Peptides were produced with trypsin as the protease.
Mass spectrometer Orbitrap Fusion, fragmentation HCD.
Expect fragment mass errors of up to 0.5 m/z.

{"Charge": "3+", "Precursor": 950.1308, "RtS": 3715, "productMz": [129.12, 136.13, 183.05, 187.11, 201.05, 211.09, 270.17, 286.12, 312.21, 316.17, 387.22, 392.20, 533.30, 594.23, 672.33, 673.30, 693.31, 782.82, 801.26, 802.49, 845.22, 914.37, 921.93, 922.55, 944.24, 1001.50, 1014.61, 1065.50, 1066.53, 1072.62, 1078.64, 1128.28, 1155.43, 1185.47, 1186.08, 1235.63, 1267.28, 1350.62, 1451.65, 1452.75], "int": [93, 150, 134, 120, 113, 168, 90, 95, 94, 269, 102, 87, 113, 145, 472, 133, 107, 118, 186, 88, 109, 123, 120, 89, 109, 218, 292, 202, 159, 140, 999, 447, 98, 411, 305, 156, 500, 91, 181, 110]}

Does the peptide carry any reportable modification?
None to report.

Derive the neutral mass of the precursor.
Neutral mass = 3 × (m/z − 1.00728) = 2847.371 Da.

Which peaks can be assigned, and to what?
  1078.64 y20++
  1267.28 y23++
  672.33 y6+
  1128.28 y21++
  1185.47 y22++
  1014.61 y18++
  316.17 b3+
  1001.50 y9+
  801.26 y7+
  1235.63 y11+
  136.13 Y immonium
  594.23 b5+
  1072.62 y10+
  673.30 y6+ iso1
  914.37 y8+
  187.11 y2-NH3+
  921.93 y16++
  944.24 precursor-H2O+++
  693.31 b6+ or b13++
  129.12 y1-H2O+
  1350.62 y12+

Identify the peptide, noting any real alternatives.
SDIYDVGAGQHLELDYASLEPSRQGK [0.99]

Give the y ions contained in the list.
y6, y7, y8, y9, y10, y11, y12, y16, y18, y20, y21, y22 and y23.